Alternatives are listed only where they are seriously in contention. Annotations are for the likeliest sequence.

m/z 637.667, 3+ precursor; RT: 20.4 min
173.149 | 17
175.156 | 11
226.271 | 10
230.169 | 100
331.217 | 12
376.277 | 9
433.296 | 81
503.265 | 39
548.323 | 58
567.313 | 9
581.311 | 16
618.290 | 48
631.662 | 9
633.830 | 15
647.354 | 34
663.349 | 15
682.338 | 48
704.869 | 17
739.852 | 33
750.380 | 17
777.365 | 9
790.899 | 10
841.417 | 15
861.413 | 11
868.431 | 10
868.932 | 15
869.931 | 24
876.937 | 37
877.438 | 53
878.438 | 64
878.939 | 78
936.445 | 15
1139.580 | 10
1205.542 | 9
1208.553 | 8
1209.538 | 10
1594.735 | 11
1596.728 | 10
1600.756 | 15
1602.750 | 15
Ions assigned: 376.277: y1+ | 433.296: y2+ | 548.323: y3+ | 663.349: y4+ | 750.380: y5+ | 936.445: y7+ | 647.354: y8++ | 704.869: y9++ | 790.899: y11++ | 331.217: b1+ | 503.265: b3+ | 618.290: b4+ | 581.311: b7++ | 682.338: b9++ | 739.852: b10++ | 861.413: y6-H2O+ | 631.662: precursor-H2O+++ | 230.169: intact tag
Best match: [TMT6plex]-TGDDK[TMT6plex]GESN[Deamidated]DGK[TMT6plex], 0.99
Elemental formula: C70[13C]12H134N17[15N]3O31; Share of listed intensity explained: 56%; Bond coverage: 9 of 11; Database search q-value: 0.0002; Protein: Tyrosine-protein phosphatase non-receptor type 11 (PTPN11, Q06124); Location: 153-164; Taxon: Homo sapiens; Precursor neutral mass: 1909.979 Da; Residues whose order the peaks leave open: G2-D3, G6-E7

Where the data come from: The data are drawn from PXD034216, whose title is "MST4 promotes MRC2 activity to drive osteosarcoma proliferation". Organism of origin: Homo sapiens. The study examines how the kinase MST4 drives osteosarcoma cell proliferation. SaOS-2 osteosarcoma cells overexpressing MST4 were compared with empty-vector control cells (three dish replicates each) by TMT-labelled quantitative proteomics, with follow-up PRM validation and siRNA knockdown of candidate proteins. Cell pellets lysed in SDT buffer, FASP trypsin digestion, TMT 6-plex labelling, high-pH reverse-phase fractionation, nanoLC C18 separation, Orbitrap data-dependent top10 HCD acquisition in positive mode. The peptides result from digestion with trypsin. Fragment spectra were generated by HCD and measured on Orbitrap Fusion.